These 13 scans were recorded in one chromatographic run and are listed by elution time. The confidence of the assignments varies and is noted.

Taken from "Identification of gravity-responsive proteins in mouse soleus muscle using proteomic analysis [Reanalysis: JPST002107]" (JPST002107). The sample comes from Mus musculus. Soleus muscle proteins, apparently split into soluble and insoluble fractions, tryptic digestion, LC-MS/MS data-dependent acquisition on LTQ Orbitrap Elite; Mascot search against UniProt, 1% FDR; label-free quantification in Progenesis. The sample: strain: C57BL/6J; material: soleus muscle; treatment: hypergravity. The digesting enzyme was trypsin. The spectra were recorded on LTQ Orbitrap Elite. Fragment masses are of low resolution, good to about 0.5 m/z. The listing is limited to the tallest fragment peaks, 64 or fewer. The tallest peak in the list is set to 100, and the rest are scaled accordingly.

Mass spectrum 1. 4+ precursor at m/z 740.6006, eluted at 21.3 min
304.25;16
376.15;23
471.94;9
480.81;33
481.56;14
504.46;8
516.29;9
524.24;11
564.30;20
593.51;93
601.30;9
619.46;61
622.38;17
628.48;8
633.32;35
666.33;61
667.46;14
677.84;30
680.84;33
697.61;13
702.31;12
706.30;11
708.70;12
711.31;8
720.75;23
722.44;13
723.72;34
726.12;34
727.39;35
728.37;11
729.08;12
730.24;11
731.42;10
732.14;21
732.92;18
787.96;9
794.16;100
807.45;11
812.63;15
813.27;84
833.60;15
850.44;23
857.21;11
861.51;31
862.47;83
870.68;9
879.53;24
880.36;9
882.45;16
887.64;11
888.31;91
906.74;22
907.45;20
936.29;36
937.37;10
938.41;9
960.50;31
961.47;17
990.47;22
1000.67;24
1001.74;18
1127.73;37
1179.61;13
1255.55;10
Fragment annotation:
376.15 y4+
960.50 y10+
480.81 y10++
516.29 y11++ +A
601.30 y13++ +P(+15.99)G
887.64 y19++
524.24 b6+
1000.67 b23++
936.29 b21++ or y20++
961.47 y10+ isotope
Putative peptide: GPSGPQGPSGPP(+15.99)GPKGNSGEP(+15.99)GAP(+15.99)GNKGDTGAK
Confidence in the match: 20%
Alternative assignments: GPSGPQGPSGPP(+15.99)GP(+15.99)KGNSGEPGAP(+15.99)GNKGDTGAK, 10%
The doubt is over which residue is modified.

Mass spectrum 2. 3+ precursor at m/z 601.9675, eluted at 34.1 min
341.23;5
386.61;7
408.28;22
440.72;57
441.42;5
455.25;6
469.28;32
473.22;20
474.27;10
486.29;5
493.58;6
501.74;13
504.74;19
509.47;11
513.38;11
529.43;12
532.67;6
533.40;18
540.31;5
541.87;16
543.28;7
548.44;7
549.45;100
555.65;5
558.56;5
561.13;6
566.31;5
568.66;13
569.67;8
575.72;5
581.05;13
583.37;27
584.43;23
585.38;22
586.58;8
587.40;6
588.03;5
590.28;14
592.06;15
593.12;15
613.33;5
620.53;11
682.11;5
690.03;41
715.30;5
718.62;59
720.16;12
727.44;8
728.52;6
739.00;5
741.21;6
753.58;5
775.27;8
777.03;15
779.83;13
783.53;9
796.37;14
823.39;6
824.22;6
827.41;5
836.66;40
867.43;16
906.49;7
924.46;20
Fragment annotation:
613.33 y7+
783.53 y9+ +P(+15.99)G
440.72 y10++ +P
469.28 y11++ +G
504.74 y12++ +A
590.28 y14++ +GI
690.03 y16++ +P(+15.99)S
718.62 y17++ +G
775.27 y18++ +P(+15.99)
823.39 y19++ +P
796.37 b9+
867.43 b10+ +A
924.46 b11+ +G
408.28 b5-H2O+
Putative peptide: TGPP(+15.99)GP(+15.99)SGIAGPP(+15.99)GPP(+15.99)GAAGK
Confidence in the match: 60%
Alternative assignments: TGP(+15.99)P(+15.99)GPSGIAGPP(+15.99)GPP(+15.99)GAAGK, 5%
The doubt is over which residue is modified.

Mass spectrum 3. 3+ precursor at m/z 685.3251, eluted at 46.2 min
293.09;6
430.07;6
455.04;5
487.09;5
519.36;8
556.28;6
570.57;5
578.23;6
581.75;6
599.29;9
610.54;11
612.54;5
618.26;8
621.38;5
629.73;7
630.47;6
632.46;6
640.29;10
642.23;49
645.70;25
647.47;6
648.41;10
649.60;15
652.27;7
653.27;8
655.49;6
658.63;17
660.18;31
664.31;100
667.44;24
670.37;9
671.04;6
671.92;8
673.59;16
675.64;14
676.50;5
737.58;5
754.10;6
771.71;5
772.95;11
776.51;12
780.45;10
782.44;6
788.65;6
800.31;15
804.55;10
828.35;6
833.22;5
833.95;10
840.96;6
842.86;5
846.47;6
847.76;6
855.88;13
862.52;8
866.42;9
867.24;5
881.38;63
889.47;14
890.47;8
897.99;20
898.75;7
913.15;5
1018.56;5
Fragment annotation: none
Putative peptide: no reliable match

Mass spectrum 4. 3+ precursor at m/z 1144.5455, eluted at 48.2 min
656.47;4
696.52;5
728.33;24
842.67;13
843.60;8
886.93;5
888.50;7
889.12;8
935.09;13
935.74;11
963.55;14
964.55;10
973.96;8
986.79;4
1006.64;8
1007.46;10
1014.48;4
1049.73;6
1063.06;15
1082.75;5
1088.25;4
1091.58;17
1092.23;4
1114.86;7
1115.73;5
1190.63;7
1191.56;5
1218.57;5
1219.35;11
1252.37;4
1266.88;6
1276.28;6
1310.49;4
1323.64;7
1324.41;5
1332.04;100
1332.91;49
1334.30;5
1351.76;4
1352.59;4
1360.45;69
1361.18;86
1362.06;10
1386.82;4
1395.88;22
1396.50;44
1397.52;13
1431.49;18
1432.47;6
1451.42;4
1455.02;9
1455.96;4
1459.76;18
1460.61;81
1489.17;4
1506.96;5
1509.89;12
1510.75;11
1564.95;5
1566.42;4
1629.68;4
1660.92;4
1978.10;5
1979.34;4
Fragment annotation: none
Putative peptide: no confident match

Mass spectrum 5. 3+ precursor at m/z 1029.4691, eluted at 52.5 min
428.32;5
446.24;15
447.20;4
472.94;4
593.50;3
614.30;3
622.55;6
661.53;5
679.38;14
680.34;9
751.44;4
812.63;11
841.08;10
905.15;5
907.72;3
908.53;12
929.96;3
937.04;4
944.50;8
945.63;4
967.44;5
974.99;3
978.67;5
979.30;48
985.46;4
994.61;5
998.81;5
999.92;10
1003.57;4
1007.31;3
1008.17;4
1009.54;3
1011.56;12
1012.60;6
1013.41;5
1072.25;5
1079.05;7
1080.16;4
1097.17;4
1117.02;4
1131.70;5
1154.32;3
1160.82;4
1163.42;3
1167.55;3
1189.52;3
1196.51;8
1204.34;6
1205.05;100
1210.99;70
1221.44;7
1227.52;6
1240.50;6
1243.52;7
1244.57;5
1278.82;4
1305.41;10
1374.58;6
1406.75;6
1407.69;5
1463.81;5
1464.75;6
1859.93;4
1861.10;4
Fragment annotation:
944.50 y10+
472.94 y10++
1243.52 y13+ +P(+15.99)GE
622.55 y13++
812.63 y17++
841.08 y18++ +G
905.15 y19++ +Q
978.67 y20++ +F
679.38 b8+
1131.70 b13+
1278.82 b14+ +F
1406.75 b15+ +Q
1463.81 b16+ +G
979.30 b21++
1072.25 b23++ +GE
1305.41 b29-H2O++
945.63 y10+ isotope
1244.57 y13+ isotope
1407.69 b15+ isotope
Putative peptide: GLP(+15.99)GPP(+15.99)GAP(+15.99)GPQGFQGPPGEP(+15.99)GEP(+15.99)GGSGP(+15.99)MGPR
Confidence in the match: 10%
Alternative assignments: GLPGP(+15.99)P(+15.99)GAP(+15.99)GPQGFQGPP(+15.99)GEPGEP(+15.99)GGSGP(+15.99)MGPR, 10%; GLPGP(+15.99)P(+15.99)GAP(+15.99)GPQGFQGPP(+15.99)GEP(+15.99)GEP(+15.99)GGSGPMGPR, 10%
The doubt is over which residue is modified.

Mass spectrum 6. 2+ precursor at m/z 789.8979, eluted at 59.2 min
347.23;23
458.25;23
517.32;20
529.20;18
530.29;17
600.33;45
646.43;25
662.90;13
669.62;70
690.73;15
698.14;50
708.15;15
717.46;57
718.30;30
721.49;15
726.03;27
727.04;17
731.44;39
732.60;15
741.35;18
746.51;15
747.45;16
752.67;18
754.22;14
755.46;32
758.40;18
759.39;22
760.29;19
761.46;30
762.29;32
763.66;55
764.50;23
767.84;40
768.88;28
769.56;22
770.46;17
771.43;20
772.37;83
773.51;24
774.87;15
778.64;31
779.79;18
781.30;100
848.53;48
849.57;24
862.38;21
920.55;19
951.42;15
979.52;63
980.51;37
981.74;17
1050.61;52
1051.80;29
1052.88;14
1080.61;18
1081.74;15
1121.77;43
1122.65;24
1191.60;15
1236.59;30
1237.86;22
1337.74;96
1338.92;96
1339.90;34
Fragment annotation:
517.32 y4+
646.43 y5+ +E
717.46 y6+ +A
848.53 y7+ +M
979.52 y8+ +M
1050.61 y9+ +A
1121.77 y10+ +A
1236.59 y11+ +D
1337.74 y12+ +T
669.62 y12++
726.03 y13++ +I
458.25 b4+
529.20 b5+ +A
600.33 b6+ +A
731.44 b7+ +M
862.38 b8+ +M
1191.60 b11+ +AEE
781.30 parent-H2O++
718.30 y6+ isotope
732.60 b7+ isotope
849.57 y7+ isotope
980.51 y8+ isotope
1051.80 y9+ isotope
1122.65 y10+ isotope
1338.92 y12+ isotope
Putative peptide: (+57.02)-AITDAAMMAEELKK
Confidence in the match: 70%
Alternative assignments: none in contention

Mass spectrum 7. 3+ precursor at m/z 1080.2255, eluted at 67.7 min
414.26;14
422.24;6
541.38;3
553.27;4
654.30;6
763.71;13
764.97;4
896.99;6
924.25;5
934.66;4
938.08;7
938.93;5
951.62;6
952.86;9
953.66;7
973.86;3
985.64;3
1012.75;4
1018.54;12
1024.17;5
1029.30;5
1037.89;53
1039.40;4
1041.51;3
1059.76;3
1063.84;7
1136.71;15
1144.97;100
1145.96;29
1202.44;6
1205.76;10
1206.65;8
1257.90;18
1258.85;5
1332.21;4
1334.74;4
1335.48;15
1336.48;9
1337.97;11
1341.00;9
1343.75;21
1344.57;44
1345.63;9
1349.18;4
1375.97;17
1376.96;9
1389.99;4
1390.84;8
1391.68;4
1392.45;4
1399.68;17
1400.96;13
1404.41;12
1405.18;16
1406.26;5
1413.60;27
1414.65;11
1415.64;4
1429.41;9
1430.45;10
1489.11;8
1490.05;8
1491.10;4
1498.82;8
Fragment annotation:
414.26 y4+
1037.89 y22++
1144.97 y24++ +GR
763.71 y24+++
1202.44 y25++ +D
1343.75 y28++ +P(+15.99)GI
1018.54 y32+++
553.27 b6+
951.62 b10+
1334.74 b14+
422.24 b5-H2O+
1404.41 b30-H2O++
952.86 y20++ or y30+++
1413.60 b30++ or b15-H2O+
Putative peptide: EGPVGLP(+15.99)GIDGRP(+15.99)GPIGPAGPRGEAGNIGFP(+15.99)GPK
Confidence in the match: 35%
Alternative assignments: none in contention

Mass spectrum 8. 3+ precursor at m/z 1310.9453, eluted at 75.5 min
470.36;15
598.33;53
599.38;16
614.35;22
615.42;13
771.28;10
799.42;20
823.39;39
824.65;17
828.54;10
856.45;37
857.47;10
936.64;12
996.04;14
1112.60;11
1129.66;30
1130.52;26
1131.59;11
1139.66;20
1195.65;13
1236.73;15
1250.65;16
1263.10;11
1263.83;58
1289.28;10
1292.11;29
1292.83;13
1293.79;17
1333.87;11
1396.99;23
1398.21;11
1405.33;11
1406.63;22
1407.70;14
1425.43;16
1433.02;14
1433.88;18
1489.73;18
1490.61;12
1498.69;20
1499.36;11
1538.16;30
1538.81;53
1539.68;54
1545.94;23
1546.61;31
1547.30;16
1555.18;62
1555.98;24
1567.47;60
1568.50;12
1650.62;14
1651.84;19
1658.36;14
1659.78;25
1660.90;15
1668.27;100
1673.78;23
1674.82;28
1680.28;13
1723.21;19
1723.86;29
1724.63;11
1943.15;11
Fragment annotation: none
Putative peptide: no reliable match

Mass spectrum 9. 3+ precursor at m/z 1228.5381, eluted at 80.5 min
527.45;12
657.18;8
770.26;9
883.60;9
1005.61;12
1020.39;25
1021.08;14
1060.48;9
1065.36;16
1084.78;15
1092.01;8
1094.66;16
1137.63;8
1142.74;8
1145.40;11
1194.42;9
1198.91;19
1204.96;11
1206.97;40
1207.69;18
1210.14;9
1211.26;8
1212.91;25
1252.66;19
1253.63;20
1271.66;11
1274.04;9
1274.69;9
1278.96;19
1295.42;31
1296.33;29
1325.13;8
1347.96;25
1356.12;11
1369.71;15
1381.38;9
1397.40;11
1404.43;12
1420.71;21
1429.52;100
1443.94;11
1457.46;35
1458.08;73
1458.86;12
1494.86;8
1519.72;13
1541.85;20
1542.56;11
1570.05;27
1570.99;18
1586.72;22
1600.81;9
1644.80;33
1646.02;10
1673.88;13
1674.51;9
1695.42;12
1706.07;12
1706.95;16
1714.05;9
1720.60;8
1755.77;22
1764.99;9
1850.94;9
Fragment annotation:
1137.63 y9+
1252.66 y10+ +D
1586.72 y14+
1295.42 y25++
1429.52 y28++ +PP(+15.99)G
1458.08 y29++ +G
1541.85 y31++ +PA
1094.66 b13+
1207.69 b14+ +P(+15.99)
1644.80 b19+
1274.04 b29++
1347.96 b30++ +F
1673.88 y15+ or b36++
Putative peptide: GSQGSQGPAGPP(+15.99)GP(+15.99)P(+15.99)GPP(+15.99)GPP(+15.99)GVSGGGYDFGFEGDFYR
Confidence in the match: 15%
Alternative assignments: GSQGSQGPAGPP(+15.99)GPP(+15.99)GP(+15.99)P(+15.99)GPP(+15.99)GVSGGGYDFGFEGDFYR, 15%
The doubt is over which residue is modified.

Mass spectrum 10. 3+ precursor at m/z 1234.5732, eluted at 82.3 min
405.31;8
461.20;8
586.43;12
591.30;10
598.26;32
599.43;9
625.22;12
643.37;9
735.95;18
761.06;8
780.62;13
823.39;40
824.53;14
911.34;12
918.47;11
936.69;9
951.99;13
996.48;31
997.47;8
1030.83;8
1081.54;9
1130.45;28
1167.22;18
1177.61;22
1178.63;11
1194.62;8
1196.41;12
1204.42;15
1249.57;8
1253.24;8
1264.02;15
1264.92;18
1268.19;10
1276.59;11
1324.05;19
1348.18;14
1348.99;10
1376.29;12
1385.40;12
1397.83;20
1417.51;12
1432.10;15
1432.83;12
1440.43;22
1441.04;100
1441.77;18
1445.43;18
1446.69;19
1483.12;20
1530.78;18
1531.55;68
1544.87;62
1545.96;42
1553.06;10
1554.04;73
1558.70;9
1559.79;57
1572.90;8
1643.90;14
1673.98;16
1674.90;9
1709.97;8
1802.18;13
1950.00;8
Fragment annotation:
598.26 y5+
823.39 y7+ +PQ
936.69 y8+ +L
1432.83 y12+
1709.97 y15+ +GGY
1348.18 y26++
1558.70 y31++
643.37 b8+
1177.61 b14+
1440.43 b31++
1553.06 b33++ +PQ
918.47 y8-H2O+
625.22 b8-H2O+
996.48 y18++ or b23++
599.43 y5+ isotope
824.53 y7+ isotope
1178.63 b14+ isotope
Putative peptide: TGDSGPAGPP(+15.99)GPP(+15.99)GP(+15.99)P(+15.99)GPPGPPSGGYDFSFLPQPPQEK
Confidence in the match: 20%
Alternative assignments: TGDSGPAGP(+15.99)P(+15.99)GPPGPP(+15.99)GPP(+15.99)GPPSGGYDFSFLPQPPQEK, 5%
The doubt is over which residue is modified.

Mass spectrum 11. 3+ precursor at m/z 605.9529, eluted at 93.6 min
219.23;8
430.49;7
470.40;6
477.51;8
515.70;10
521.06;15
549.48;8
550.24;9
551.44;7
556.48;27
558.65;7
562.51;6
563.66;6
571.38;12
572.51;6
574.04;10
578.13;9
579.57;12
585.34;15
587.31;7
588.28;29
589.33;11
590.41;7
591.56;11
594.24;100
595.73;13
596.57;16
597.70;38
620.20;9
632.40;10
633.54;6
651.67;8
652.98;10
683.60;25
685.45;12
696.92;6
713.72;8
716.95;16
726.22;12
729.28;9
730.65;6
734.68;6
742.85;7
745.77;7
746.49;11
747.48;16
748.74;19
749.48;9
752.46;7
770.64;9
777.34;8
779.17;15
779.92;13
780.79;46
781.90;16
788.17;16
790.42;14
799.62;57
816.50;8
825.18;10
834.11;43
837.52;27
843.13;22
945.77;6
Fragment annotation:
219.23 y2+ +SI
558.65 y10++
788.17 y14++
587.31 b5+
683.60 b12++
748.74 b13++ +M
799.62 b14++ +T
843.13 b15++ +S
790.42 b14-H2O++
834.11 b15-H2O++
Putative peptide: (+57.02)-AISEELDHALNDMTSI
Confidence in the match: 20%
Alternative assignments: AISEE(+57.02)LDHALNDMTSI, 5%; AISE(+57.02)ELDHALNDMTSI, 5%
The doubt is over which residue is modified.

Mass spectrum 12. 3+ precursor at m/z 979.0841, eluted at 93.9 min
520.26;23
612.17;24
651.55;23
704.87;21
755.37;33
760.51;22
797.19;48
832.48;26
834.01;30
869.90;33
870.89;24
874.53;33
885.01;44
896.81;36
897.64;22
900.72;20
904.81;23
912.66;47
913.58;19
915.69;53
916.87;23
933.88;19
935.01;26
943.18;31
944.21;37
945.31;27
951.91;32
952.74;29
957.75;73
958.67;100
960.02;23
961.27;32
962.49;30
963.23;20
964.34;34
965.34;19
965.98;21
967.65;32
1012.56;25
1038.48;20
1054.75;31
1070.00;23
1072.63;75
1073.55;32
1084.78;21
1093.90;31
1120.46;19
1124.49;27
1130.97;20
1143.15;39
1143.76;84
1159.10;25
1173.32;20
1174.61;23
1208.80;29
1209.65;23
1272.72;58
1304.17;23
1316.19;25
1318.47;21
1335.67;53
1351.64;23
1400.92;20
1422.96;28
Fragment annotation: none
Putative peptide: none found

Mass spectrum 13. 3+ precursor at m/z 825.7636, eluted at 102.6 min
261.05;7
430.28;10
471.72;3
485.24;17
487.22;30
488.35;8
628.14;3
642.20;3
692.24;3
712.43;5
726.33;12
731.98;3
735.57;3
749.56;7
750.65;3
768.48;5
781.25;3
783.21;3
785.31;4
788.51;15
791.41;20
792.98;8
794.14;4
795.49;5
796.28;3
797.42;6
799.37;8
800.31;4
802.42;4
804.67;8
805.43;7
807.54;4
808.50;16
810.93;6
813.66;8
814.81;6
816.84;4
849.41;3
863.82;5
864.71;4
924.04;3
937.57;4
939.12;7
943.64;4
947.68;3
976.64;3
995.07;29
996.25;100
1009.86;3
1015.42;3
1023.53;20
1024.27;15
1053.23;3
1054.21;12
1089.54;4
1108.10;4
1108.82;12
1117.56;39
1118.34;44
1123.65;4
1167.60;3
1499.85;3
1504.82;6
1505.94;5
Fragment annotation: none
Putative peptide: unidentified